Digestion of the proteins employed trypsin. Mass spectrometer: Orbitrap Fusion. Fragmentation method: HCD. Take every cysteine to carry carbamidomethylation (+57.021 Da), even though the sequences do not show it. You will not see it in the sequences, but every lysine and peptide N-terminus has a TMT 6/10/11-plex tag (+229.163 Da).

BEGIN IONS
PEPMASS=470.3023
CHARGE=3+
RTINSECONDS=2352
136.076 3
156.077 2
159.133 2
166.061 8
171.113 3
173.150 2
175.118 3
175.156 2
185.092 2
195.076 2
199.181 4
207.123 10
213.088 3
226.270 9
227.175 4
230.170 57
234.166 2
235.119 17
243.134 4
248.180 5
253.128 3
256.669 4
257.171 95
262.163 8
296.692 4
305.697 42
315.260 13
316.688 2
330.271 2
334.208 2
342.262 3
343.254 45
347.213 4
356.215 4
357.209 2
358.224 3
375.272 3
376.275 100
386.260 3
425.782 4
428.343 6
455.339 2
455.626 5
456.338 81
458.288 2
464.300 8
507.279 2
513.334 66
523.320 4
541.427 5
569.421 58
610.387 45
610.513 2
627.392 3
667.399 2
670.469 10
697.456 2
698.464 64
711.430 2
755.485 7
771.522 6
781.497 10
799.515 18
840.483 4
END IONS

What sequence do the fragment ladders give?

Precursor m/z 470.3023 at 3+ works out to 1407.885 Da neutral mass.

The y series goes from the C-terminus, and its starting value is water plus a proton (19.018):
y1 376.275: +357.257 = K(+229.16)
y2 513.334: +137.059 = H
y3 610.387: +97.053 = P
y4 711.430: +101.043 = T
y5 840.483: +129.053 = E
From the end of the y ladder to the whole peptide (MH+): 568.41 = a stretch that the mass alone does not identify

b ladder from the N-terminus, baseline proton = 1.007:
b1 343.254: +342.247 = L/I with the terminal +229.16
b2 456.338: +113.084 = L/I
b3 569.421: +113.083 = L/I
b4 698.464: +129.043 = E
b5 799.515: +101.051 = T
Subtract the last b ion from the whole peptide (MH+, less water): 591.37 = a stretch that the mass alone does not identify

For the matched peptide, IIIETPHK, the calculated mass is 1407.886 Da. Caveat: nothing in these steps tells L from I.

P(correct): 0.99
Fragment assignments: 199.18 internal II-CO, 207.12 internal PH-CO, 227.18 internal II, 230.17 tag ion, 235.12 internal PH, 243.13 internal IE, 257.17 y2++, 305.70 y3++, 315.26 a1, 343.25 b1, 347.21 y4-H2O++, 356.22 internal IIE, 376.28 y1, 428.34 a2, 456.34 b2, 464.30 precursor-H2O+++, 513.33 y2, 541.43 a3, 569.42 b3, 610.39 y3, 670.47 a4, 698.46 b4, 711.43 y4, 781.50 b5-H2O, 799.52 b5, 840.48 y5